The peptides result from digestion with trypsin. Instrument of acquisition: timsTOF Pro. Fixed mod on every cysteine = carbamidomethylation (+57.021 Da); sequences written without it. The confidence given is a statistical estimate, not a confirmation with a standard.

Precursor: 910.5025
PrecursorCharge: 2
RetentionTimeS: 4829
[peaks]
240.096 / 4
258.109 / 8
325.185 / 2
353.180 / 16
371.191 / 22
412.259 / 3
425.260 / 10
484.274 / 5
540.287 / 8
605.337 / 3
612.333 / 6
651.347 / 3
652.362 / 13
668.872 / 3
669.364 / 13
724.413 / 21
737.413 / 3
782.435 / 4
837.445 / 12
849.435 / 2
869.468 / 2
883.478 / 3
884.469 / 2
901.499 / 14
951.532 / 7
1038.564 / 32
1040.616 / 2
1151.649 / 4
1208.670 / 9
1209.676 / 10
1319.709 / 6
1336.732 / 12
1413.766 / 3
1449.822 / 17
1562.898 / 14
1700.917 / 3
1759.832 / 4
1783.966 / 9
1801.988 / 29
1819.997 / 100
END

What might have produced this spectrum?
EQLLQGLSLNALDHLR
Probability: 0.99
Lower-ranked matches: none found

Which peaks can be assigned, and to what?
240.096 is b2-H2O, 258.109 is b2, 353.180 is b3-H2O, 371.191 is b3, 425.260 is y3, 484.274 is b4, 540.287 is y4, 612.333 is b5, 651.347 is b6-H2O, 668.872 is y12(2+), 724.413 is y6, 782.435 is b7, 869.468 is b8, 901.499 is prec-H2O(2+), 951.532 is y8, 1038.564 is y9, 1151.649 is y10, 1208.670 is y11, 1209.676 is y11 isotope, 1319.709 is y12-NH3, 1336.732 is y12, 1449.822 is y13, 1562.898 is y14, 1819.997 is prec

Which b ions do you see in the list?
b2, b3, b4, b5, b7 and b8.

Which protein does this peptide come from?
Serpin domain-containing protein (A0A8C7Q2H5, Oncorhynchus mykiss), residues 79 to 94; number of other genes with the same peptide: 2.

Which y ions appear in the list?
y3, y4, y6, y8, y9, y10, y11, y12, y13 and y14.

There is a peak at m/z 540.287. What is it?
The signal at m/z 540.287 is annotated y4: the last 4 residues (DHLR), charge 1+.